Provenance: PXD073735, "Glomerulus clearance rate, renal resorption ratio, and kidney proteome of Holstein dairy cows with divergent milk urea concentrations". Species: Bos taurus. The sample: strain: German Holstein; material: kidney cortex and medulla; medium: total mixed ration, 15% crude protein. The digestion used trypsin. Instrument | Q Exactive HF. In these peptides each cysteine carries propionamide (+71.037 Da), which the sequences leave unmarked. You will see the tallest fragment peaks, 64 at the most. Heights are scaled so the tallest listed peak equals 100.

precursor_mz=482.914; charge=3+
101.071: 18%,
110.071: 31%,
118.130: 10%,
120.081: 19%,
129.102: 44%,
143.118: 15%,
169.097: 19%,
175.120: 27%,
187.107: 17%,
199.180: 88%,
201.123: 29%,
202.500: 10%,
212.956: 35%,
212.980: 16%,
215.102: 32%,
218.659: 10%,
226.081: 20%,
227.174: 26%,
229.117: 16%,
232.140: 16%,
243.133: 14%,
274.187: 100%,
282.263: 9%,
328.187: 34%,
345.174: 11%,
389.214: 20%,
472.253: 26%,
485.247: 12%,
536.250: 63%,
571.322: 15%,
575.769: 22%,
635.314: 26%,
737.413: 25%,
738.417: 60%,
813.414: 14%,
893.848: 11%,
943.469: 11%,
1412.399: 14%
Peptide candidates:
#1 VDILENQVM[+15.9949]DVR (moderate, 70%)
#2 VDLLENQVM[+15.9949]DVR (very low, 30%)
Measured neutral mass: 1445.720 Da
Ions assigned for the leading candidate:
274.187,y2+
536.250,y4+
328.187,b3+
215.102,b2+
175.120,y1+
472.253,y4-CH4SO+
635.314,y5+
389.214,y3+
101.071,Imm-Q
187.107,a2+
571.322,y5-CH4SO+